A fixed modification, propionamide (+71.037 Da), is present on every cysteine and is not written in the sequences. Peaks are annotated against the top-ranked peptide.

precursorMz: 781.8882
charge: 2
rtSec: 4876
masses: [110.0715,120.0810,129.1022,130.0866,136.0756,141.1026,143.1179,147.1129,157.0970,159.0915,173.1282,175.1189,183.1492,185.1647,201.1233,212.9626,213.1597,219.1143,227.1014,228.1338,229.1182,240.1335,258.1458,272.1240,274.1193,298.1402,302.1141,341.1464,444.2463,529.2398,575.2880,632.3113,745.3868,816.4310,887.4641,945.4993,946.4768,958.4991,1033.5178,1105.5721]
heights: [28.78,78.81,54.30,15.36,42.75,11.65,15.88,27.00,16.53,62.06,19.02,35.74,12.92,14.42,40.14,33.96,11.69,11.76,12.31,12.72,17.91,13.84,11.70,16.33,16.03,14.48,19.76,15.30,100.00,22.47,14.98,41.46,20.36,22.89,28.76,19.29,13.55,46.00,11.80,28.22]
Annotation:
y1	147.1129
y4	444.2463
y5	575.2880
y6	632.3113
y7	745.3868
y8	816.4310
y9	887.4641
y10	958.4991
y11	1105.5721
b2	157.0970
b3	272.1240
y1-NH3	130.0866
y2-H2O	258.1458
a2	129.1022
int(FA)	219.1143
int(DW-CO)	274.1193
int(PAE)	298.1402
int(DW)	302.1141
immonium F	120.0810
immonium W	159.0915
Hits:
1. GVDWFAAAIGMPAEK - 99%
Modified residues: none | Formula: C72H107N17O20S | Calculated monoisotopic mass: 1561.7599 Da | Matched intensity: 61% | Bond coverage: 11 of 14 | Protein match: Major facilitator superfamily domain-containing protein 10 (MFSD10, Q0P5M9) | Organism: Bos taurus | Measured neutral mass: 1561.762 Da

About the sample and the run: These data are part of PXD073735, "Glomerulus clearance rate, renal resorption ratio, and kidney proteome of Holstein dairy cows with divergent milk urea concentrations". The sample was obtained from Bos taurus. Sample conditions: strain: German Holstein; material: kidney cortex and medulla; medium: total mixed ration, 15% crude protein. The protein sample was treated with trypsin for digestion. Source instrument: Q Exactive HF.